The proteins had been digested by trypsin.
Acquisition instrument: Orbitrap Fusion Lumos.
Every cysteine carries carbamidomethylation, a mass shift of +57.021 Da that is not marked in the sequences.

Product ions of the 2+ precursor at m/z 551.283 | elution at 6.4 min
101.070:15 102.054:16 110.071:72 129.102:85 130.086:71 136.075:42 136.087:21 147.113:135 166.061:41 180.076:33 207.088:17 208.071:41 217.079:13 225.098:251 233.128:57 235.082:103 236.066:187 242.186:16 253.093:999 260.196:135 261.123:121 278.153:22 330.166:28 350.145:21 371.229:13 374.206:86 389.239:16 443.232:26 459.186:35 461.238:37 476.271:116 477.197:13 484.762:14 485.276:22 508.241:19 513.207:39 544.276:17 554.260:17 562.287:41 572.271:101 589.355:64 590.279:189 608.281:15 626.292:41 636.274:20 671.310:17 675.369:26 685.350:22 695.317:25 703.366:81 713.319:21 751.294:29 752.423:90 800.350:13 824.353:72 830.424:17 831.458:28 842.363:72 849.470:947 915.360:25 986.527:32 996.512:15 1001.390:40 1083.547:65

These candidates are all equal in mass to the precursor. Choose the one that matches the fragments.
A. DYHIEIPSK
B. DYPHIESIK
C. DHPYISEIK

C
Matched fragment ions of the b and y series: 2 for A, 8 for B and 14 for C.

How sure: 99%
Ions assigned:
ion	m/z
E immonium	102.054
H immonium	110.071
y1-H2O	129.102
y1-NH3	130.086
Y immonium	136.075
y1	147.113
SE internal	217.079
a2	225.098
PY-CO internal	233.128
b2-H2O	235.082
y2-H2O	242.186
b2	253.093
y2	260.196
PY internal	261.123
ISE internal	330.166
b3	350.145
y3-H2O	371.229
PYI internal	374.206
y3	389.239
PYIS internal	461.238
y4	476.271
y8-H2O++	484.762
b4	513.207
y5	589.355
PYISE internal	590.279
b5-H2O	608.281
b5	626.292
b6-H2O	695.317
PYISEI internal	703.366
b6	713.319
y6	752.423
b7-H2O	824.353
y7-H2O	831.458
b7	842.363
y7	849.470
y8	986.527